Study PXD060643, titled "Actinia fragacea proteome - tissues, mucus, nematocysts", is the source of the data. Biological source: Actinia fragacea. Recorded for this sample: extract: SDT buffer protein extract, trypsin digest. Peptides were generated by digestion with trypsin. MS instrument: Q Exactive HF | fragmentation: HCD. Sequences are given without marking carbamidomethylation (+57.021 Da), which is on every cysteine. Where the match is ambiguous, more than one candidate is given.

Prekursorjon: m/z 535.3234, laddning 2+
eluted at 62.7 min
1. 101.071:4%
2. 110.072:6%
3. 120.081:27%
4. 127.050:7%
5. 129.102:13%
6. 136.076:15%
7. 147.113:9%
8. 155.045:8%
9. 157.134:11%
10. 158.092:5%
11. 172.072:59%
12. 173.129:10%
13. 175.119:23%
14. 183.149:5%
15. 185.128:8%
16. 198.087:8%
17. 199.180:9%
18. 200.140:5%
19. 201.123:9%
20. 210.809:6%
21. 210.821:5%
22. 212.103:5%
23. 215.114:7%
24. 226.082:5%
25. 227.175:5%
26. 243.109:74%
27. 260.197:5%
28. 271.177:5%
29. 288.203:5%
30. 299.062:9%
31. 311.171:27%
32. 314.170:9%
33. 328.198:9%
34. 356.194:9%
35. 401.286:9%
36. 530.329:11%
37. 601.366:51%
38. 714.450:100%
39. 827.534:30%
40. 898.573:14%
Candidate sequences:
1) GNAIIAELLR (confident, 99%)
Modifications: none | Theoretical neutral mass: 1068.6291 Da | Error: +2.9 ppm | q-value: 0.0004 | Protein match: WASH complex subunit 5-like (LOC116289311, A0A6P8HA80) | Position in protein: 22-31
Ion assignments:
y1: 175.119
y2: 288.203
y3: 401.286
y4: 530.329
y5: 601.366
y6: 714.450
y7: 827.534
y8: 898.573
b2: 172.072
b3: 243.109
b4: 356.194
y1-NH3: 158.092
y2-NH3: 271.177
b2-NH3: 155.045
b3-NH3: 226.082
a3: 215.114
a4: 328.198
int AI-CO: 157.134
int AI: 185.128
int II-CO: 199.180
int II: 227.175
int IAE: 314.170